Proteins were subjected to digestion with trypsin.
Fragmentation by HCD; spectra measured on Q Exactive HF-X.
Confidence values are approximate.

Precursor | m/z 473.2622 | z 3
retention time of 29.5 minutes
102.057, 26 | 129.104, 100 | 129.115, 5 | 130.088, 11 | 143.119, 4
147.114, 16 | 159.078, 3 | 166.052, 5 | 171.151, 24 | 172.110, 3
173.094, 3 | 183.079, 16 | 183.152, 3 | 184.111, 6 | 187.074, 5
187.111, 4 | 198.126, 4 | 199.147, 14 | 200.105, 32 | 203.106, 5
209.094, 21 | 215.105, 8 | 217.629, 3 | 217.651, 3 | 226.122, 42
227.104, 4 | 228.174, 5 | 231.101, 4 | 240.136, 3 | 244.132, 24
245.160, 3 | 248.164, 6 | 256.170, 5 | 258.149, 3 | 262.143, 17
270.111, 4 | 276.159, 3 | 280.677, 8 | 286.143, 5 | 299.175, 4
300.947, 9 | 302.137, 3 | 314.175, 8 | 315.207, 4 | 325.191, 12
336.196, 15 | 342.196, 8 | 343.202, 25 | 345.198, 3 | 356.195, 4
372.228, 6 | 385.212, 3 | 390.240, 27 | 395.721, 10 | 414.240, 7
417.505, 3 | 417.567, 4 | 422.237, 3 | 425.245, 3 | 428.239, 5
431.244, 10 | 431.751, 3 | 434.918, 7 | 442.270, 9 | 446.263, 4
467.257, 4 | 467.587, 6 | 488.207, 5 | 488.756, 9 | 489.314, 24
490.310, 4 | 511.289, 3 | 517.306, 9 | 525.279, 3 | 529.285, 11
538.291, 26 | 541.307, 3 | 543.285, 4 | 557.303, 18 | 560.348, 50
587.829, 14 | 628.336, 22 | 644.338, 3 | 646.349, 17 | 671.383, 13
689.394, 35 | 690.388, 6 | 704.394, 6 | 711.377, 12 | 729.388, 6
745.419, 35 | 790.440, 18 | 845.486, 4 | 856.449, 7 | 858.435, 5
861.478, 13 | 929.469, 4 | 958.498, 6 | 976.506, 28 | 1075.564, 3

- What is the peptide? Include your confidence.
  1) DKVVDATEAVKDK (99%)

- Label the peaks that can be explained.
  E immonium at 102.057; y1-H2O+ at 129.104; y1-NH3+ at 130.088; y1+ at 147.114; int DA-CO at 159.078; int VV-CO at 171.151; int AT at 173.094; int DA at 187.074; y3-NH3++ at 187.111; int VV at 199.147; int TE-CO at 203.106; int VD at 215.105; b2-H2O+ at 226.122; b2-NH3+ at 227.104; int KV at 228.174; int TE at 231.101; b2+ at 244.132; y4++ at 245.160; y2+ at 262.143; y5++ at 280.677; int VDA at 286.143; int ATE at 302.137; int VVD at 314.175; a3+ at 315.207; b3-H2O+ at 325.191; y6-H2O++ at 336.196; b3+ at 343.202; y6++ at 345.198; b7-H2O++ at 356.195; y3-H2O+ at 372.228; int VVDA at 385.212; y3+ at 390.240; y7++ at 395.721; int AVKD at 414.240; y8-H2O++ at 422.237; b4-NH3+ at 425.245; y8++ at 431.244; y12+++ at 434.918; b4+ at 442.270; precursor-H2O+++ at 467.257; precursor-NH3+++ at 467.587; y9++ at 488.756; y4+ at 489.314; y10-H2O++ at 529.285; y10++ at 538.291; b5+ at 557.303; y5+ at 560.348; y11++ at 587.829; b6+ at 628.336; y6-H2O+ at 671.383; y6+ at 689.394; b7-H2O+ at 711.377; b7+ at 729.388; y7+ at 790.440; b8+ at 858.435; y8+ at 861.478; b9+ at 929.469; y9-H2O+ at 958.498; y9+ at 976.506; y10+ at 1075.564
Probably mixed in: AQVEAGLEK, charge 2, m/z 472.76; its peaks: b2+ at 200.105; y2+ at 276.159; b3+ at 299.175; y4+ at 446.263; y5+ at 517.306; y6+ at 646.349; y7+ at 745.419